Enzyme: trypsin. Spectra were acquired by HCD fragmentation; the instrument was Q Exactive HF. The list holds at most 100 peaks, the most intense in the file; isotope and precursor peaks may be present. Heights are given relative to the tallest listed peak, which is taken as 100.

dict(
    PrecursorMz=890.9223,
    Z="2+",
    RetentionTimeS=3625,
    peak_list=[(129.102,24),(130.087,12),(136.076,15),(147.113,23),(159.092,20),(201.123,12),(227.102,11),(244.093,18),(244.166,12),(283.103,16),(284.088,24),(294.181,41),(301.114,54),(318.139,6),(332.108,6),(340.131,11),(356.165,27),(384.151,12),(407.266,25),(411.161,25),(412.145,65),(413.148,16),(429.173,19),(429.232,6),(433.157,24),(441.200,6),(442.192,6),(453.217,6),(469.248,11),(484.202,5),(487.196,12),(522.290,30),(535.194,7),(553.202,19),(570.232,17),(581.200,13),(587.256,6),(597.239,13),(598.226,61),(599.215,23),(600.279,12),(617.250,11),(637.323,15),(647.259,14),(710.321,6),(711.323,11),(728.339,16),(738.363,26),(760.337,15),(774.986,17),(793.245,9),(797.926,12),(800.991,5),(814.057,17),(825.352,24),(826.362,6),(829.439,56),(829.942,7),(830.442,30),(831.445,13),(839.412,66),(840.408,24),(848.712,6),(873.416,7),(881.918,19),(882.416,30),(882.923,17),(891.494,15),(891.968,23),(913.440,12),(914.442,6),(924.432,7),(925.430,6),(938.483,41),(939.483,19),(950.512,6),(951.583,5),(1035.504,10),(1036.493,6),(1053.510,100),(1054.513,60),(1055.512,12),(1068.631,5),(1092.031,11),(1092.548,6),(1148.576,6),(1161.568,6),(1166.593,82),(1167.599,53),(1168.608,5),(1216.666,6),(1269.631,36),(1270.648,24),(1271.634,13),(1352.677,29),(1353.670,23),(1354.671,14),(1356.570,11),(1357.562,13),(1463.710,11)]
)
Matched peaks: 129.102 y1-H2O, 130.087 y1-NH3, 147.113 y1, 159.092 imm. W, 201.123 internal VT, 244.093 internal DQ, 283.103 b3-H2O, 284.088 b3-NH3, 294.181 y2, 301.114 b3, 332.108 internal TN(+0.98)D, 407.266 y3, 411.161 b4-H2O, 412.145 b4-NH3, 413.148 b4-NH3 M+1, 429.173 b4, 429.232 internal IDVT, 433.157 internal TTN(+0.98)D, 487.196 internal GDQW, 522.290 y4, 597.239 b5-H2O, 598.226 b5-NH3, 637.323 y5, 710.321 b6-H2O, 728.339 b6, 738.363 y6, 825.352 b7-H2O, 826.362 b7-H2O M+1, 839.412 y7, 840.408 y7 M+1, 881.918 p-H2O²⁺, 882.416 p-NH3²⁺, 882.923 p-NH3²⁺ M+1, 924.432 b8-H2O, 925.430 b8-H2O M+1, 938.483 y8, 939.483 y8 M+1, 1035.504 y9-H2O, 1036.493 y9-NH3, 1053.510 y9, 1054.513 y9 M+1, 1055.512 y9 M+2, 1148.576 y10-H2O, 1166.593 y10, 1167.599 y10 M+1, 1168.608 y10 M+2, 1352.677 y11, 1353.670 y11 M+1, 1354.671 y11 M+2, 1356.570 b12-H2O, 1357.562 b12-NH3, 1463.710 y12-NH3
Leading candidate: QGDQWIDVTTN(+0.98)DLFK - confident
PTMs: deamidation on N11
Molecular formula: C79H117N19O28
Calculated mass: 1779.8315 Da
Intensity explained: 67%
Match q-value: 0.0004
Neutral mass: 1779.830 Da